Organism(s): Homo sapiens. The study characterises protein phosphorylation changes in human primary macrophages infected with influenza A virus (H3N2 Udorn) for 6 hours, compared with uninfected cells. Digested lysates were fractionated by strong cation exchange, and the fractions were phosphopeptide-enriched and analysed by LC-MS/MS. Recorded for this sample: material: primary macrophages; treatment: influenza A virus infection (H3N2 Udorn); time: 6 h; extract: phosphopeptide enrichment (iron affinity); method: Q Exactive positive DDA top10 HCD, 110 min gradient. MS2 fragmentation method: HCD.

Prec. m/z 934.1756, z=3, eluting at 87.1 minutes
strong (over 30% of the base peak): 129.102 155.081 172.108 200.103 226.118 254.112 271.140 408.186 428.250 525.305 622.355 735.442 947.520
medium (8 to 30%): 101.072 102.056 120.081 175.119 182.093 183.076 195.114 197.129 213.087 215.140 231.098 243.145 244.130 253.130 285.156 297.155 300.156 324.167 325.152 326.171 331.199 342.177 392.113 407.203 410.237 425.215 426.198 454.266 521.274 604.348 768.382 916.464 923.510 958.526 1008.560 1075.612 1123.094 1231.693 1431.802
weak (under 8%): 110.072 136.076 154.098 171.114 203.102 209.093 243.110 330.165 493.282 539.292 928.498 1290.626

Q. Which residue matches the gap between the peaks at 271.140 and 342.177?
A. Measured gap 71.037 versus residue mass 71.037: a match to alanine (A).

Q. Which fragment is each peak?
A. 622.355 [y(6)] | 428.250 [y(4)] | 525.305 [y(5)] | 200.103 [b(2)] | 129.102 [y(1)-H2O] | 254.112 [b(3)-NH3] | 271.140 [b(3)] | 735.442 [y(7)] | 226.118 [int. AAT-H2O] | 947.520 [y(9)] | 172.108 [a(2)] | 426.198 [b(5)-NH3] | 410.237 [y(4)-H2O] | 1231.693 [y(12)] | 324.167 [b(4)-H2O] | 1075.612 [y(10)] | 300.156 [int. EVA] | 454.266 [int. KPDL] | 213.087 [int. PD] | 331.199 [y(3)] | 215.140 [int. TL] | 253.130 [b(3)-H2O] | 425.215 [b(5)-H2O] | 342.177 [b(4)] | 231.098 [int. TE] | 244.130 [int. AAT] | 285.156 [int. VAN] | 325.152 [b(4)-NH3] | 326.171 [int. PDL] | 958.526 [y(19)^2] | 101.072 [a(1)] | 197.129 [int. TL-H2O] | 768.382 [b(8)-H2O] | 182.093 [b(2)-H2O] | 183.076 [b(2)-NH3] | 195.114 [int. PP] | 604.348 [y(6)-H2O] | 243.145 [a(3)] | 102.056 [immonium E] | 171.114 [int. VA] | 928.498 [prec-NH3^3] | 243.110 [int. ANG] | 330.165 [int. TEV] | 203.102 [int. TE-CO]

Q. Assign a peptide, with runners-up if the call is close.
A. QAAATLTEVANGIESLGVKPDLPPPPSK [99%]

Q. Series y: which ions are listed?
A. y3, y4, y5, y6, y7, y9, y10, y12 and y19.

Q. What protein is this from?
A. Host cell factor 1 (HCFC1, P51610), residues 1776 to 1803.

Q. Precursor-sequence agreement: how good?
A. Expected m/z 934.1746; deviation +1.1 ppm.